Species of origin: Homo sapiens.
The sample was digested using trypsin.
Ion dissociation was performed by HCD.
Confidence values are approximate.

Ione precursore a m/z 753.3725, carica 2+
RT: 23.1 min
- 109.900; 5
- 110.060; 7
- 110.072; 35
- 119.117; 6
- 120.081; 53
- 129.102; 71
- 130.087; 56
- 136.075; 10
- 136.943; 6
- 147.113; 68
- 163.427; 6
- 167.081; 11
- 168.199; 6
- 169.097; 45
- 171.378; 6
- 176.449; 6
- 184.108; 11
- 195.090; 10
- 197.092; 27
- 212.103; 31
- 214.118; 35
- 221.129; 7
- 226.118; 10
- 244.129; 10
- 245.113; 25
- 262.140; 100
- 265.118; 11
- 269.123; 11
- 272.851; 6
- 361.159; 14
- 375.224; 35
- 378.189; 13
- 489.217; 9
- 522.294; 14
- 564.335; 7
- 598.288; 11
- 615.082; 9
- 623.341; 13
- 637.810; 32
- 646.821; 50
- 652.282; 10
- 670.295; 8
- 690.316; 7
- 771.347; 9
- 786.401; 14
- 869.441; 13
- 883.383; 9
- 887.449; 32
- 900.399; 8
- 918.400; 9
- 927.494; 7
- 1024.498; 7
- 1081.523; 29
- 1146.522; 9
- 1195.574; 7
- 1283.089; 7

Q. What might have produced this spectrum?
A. VNPNGHTYTFIDK
Estimated probability: 99%

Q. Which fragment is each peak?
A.
- 147.11: y1
- 262.14: y2
- 375.22: y3
- 522.29: y4
- 623.34: y5
- 786.40: y6
- 887.45: y7
- 1024.50: y8
- 1081.52: y9
- 1195.57: y10
- 598.29: y10^2
- 646.82: y11^2
- 214.12: b2
- 129.10: y1-H2O
- 130.09: y1-NH3
- 244.13: y2-H2O
- 245.11: y2-NH3
- 869.44: y7-H2O
- 637.81: y11-H2O^2
- 197.09: b2-NH3
- 184.11: int(NP-CO)
- 195.09: int(GH)
- 212.10: int(NP)
- 265.12: int(TY)
- 269.12: int(PNG)
- 670.30: int(PNGHTY)
- 110.07: H immonium
- 120.08: F immonium
- 136.08: Y immonium

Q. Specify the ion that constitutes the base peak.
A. m/z: 262.140 | Ion: y2 | Description: the last 2 residues (DK), charge 1+

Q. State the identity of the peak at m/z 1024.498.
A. What appears at m/z 1024.498 is y8, namely the last 8 residues (HTYTFIDK), charge 1+.